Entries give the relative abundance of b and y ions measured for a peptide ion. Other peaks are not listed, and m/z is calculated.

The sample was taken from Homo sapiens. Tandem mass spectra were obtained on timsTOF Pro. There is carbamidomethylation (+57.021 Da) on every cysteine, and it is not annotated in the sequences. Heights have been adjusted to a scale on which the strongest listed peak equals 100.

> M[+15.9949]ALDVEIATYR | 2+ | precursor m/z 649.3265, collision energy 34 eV
439.230 18 y3+
510.267 92 y4+
546.259 28 b5+
623.351 67 y5+
675.302 42 b6+
752.394 54 y6+
851.462 35 y7+
966.489 100 y8+
1079.573 88 y9+
1150.610 34 y10+

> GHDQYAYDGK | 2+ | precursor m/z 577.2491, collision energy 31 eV
204.134 59 y2+
319.161 64 y3+
482.225 100 y4+
553.262 54 y5+
601.237 22 b5+
672.274 37 b6+
1007.385 95 b9+

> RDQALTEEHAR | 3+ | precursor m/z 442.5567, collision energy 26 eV
192.111 3 y3++
236.119 3 b4++
246.156 6 y2+
256.632 3 y4++
272.135 18 b2+
292.661 3 b5++
321.154 5 y5++
343.185 7 b6++
371.678 6 y6++
383.215 22 y3+
400.194 36 b3+
428.220 3 y7++
471.231 100 b4+
472.228 22 b8++
512.258 48 y4+
540.757 2 b9++
576.276 3 b10++
584.315 27 b5+
641.300 52 y5+
685.363 16 b6+
742.348 64 y6+
814.405 14 b7+
855.432 10 y7+
926.469 4 y8+
943.448 5 b8+
1054.528 2 y9+
1169.555 1 y10+

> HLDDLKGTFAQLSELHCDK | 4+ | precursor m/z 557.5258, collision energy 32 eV
251.150 14 b2+
366.177 20 b3+
422.170 49 y3+
440.730 42 b8++
481.204 25 b4+
514.264 48 b9++
549.783 53 b10++
559.229 68 y4+
594.288 16 b5+
670.354 55 b12++
672.313 74 y5+
674.322 41 y11++
722.383 27 b6+
724.846 46 y12++
753.356 55 y13++
801.356 100 y6+
888.388 45 y7+
1001.472 54 y8+

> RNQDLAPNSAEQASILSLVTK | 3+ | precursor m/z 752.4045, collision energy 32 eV
347.229 52 y3+
460.313 62 y4+
466.295 99 y9++
498.746 100 b9++
514.237 69 b4+
530.324 61 y10++
534.265 92 b10++
547.345 85 y5+
598.786 49 b11++
627.321 41 b5+
660.429 90 y6+
662.816 63 b12++
698.334 38 b13++
698.358 89 b6+
741.850 66 b14++
773.513 37 y7+
779.428 59 y15++
795.411 53 b7+
814.946 64 y16++
860.545 69 y8+
909.454 56 b8+
931.582 70 y9+
996.486 53 b9+
1004.527 51 b19++
1059.641 58 y10+
1067.523 17 b10+
1188.683 35 y11+
1196.565 71 b11+
1395.661 20 b13+

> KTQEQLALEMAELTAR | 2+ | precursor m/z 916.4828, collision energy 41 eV
347.204 100 y3+
358.208 69 b3+
460.288 48 y4+
487.251 35 b4+
589.330 30 y5+
615.310 64 b5+
660.367 57 y6+
728.394 45 b6+
791.408 55 y7+
799.431 41 b7+
912.515 37 b8+
920.451 73 y8+
1033.535 30 y9+
1041.557 52 b9+
1104.572 55 y10+
1217.656 60 y11+
1345.714 55 y12+

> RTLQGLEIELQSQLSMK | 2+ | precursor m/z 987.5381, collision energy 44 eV
278.153 72 y2+
499.299 76 b4+
556.320 75 b5+
669.404 16 b6+
693.360 75 y6+
798.447 35 b7+
934.503 100 y8+
1040.573 74 b9+
1153.658 80 b10+

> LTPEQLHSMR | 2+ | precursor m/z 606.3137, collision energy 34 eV
393.191 74 y3+
530.250 43 y4+
643.334 100 y5+
682.377 25 b6+
771.393 94 y6+
900.436 35 y7+
997.488 83 y8+
1037.508 29 b9+

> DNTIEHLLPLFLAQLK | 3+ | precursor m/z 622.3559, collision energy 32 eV
331.125 37 b3+
388.255 41 y3+
459.293 55 y4+
465.295 98 y8++
572.377 100 y5+
646.908 59 y11++
703.888 20 b12++
710.310 99 b6+
719.445 94 y6+
739.406 83 b13++
818.495 56 y14++
823.394 45 b7+
832.529 59 y7+
929.582 36 y8+
936.479 44 b8+
1042.666 27 y9+
1146.615 65 b10+
1155.750 47 y10+

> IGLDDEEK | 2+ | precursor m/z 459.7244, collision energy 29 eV
276.155 100 y2+
405.198 65 y3+
520.225 59 y4+
635.252 23 y5+
748.336 57 y6+
805.357 55 y7+

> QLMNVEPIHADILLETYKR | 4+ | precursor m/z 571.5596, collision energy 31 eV
466.277 32 y3+
567.325 59 y4+
611.346 100 y10++
679.875 74 y11++
696.367 81 y5+
784.943 91 y13++
809.452 41 y6+
849.465 59 y14++
922.536 36 y7+
1035.620 38 y8+
1150.647 34 y9+
1221.684 43 y10+

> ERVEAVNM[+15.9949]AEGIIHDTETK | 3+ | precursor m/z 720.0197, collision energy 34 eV
248.160 37 y2+
342.687 70 b6++
365.672 88 y6++
399.709 94 b7++
422.214 69 y7++
478.251 56 y4+
507.267 53 y9++
514.262 40 b4+
573.266 100 b10++
585.299 46 b5+
593.278 36 y5+
601.777 56 b11++
684.367 60 b6+
730.337 50 y6+
787.380 39 y14++
798.410 50 b7+
843.421 51 y7+
936.954 35 y17++
945.446 80 b8+
955.949 50 b17++
956.505 15 y8+
1013.526 32 y9+
1142.569 45 y10+
1145.526 27 b10+
1202.547 28 b11+
1213.606 43 y11+
1315.631 60 b12+
1428.715 30 b13+

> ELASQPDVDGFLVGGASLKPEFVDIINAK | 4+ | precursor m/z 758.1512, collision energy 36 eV
386.732 85 y7++
445.277 100 y4+
529.262 20 b5+
558.361 46 y5+
626.314 79 b6+
637.361 65 y11++
673.388 52 y6+
772.456 7 y7+
801.448 17 y15++
829.959 21 y16++
840.410 65 b8+
879.493 59 y17++
936.035 74 y18++
1012.458 52 b10+
1038.080 52 y20++
1145.128 97 y22++
1145.620 86 y10+
1159.527 32 b11+
1202.642 93 y23++
1349.702 23 b26++